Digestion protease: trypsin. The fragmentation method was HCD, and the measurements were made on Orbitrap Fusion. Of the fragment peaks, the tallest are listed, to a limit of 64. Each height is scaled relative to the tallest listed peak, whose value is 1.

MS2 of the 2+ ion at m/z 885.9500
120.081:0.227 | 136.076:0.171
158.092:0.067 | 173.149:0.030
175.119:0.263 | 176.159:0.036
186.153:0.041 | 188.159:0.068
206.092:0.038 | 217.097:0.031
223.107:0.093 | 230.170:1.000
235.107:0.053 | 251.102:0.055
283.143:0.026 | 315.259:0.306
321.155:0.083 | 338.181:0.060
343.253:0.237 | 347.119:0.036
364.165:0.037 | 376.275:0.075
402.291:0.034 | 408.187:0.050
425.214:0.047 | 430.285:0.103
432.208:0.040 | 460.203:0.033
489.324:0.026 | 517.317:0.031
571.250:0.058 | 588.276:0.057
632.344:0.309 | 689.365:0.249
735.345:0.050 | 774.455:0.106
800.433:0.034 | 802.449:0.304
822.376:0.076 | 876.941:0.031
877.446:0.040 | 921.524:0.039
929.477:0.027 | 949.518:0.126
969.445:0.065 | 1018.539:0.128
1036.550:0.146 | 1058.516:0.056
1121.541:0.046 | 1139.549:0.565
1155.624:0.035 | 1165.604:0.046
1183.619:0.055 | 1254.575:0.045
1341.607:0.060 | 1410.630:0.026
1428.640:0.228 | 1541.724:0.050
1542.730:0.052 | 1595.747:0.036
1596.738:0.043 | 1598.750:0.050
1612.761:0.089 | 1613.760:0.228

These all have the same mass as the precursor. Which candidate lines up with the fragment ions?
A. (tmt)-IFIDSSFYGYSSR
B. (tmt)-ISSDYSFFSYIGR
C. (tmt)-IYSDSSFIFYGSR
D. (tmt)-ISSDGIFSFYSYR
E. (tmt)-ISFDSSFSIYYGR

D, which is (tmt)-ISSDGIFSFYSYR.

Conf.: confident
Identified fragments: 120.081: Imm-F | 136.076: Imm-Y | 158.092: y1-NH3 | 175.119: y1 | 217.097: FS-H2O internal | 223.107: YS-CO internal | 230.170: whole tag | 235.107: FS internal | 251.102: YS internal | 315.259: a1 | 321.155: y2-NH3 | 338.181: y2 | 343.253: b1 | 347.119: SSDG internal | 402.291: a2 | 408.187: y3-NH3 | 425.214: y3 | 430.285: b2 | 489.324: a3 | 517.317: b3 | 571.250: y4-NH3 | 588.276: y4 | 632.344: b4 | 689.365: b5 | 735.345: y5 | 774.455: a6 | 802.449: b6 | 822.376: y6 | 876.941: prec-H2O^2 | 877.446: prec-H2O^2 iso1 | 921.524: a7 | 949.518: b7 | 969.445: y7 | 1018.539: b8-H2O | 1036.550: b8 | 1121.541: y9-H2O | 1139.549: y9 | 1155.624: a9 | 1165.604: b9-H2O | 1183.619: b9 | 1254.575: y10 | 1341.607: y11 | 1410.630: y12-H2O | 1428.640: y12